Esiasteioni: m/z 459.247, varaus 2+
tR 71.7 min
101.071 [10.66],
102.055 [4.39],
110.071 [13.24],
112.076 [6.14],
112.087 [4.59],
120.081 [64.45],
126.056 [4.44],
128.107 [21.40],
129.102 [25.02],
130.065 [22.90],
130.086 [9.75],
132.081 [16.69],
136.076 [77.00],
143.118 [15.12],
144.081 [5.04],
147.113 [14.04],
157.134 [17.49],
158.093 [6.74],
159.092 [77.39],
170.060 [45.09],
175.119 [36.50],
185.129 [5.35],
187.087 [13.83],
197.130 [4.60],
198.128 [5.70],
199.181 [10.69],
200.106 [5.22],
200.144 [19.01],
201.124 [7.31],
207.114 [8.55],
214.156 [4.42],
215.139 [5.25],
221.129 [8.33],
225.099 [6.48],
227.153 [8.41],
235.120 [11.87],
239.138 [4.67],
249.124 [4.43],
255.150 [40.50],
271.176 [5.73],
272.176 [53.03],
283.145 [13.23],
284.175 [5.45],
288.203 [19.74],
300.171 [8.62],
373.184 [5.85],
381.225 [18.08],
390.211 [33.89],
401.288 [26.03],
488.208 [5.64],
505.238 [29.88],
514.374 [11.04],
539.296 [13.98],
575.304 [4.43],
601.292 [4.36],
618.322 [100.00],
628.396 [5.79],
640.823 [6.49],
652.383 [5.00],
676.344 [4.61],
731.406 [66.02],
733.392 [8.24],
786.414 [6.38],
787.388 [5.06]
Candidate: WLLDNTR
Reliability: secure, 99%
Competing matches: none in contention
Calculated mass: 916.4767 Da | Share of listed intensity explained: 38% | Observed mass: 916.479 Da | Order not fixed by the main ion series: N5-T6
Matched peaks: 112.087 is imm R-NH3, 158.093 is y_1-NH3, 159.092 is imm W, 175.119 is y_1, 272.176 is a_2, 300.171 is b_2, 373.184 is y_3-NH3, 390.211 is y_3, 488.208 is y_4-NH3, 505.238 is y_4, 601.292 is y_5-NH3, 618.322 is y_5, 731.406 is y_6

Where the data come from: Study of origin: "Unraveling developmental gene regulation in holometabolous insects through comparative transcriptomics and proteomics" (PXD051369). The sample was prepared from Bombyx mori. Experimental condition: material: whole animal; time: pupa, day 3 post-pupation; stage: pupa. The peptides come from proteins digested with trypsin. The instrument was Orbitrap Exploris 480, and the fragmentation method was HCD.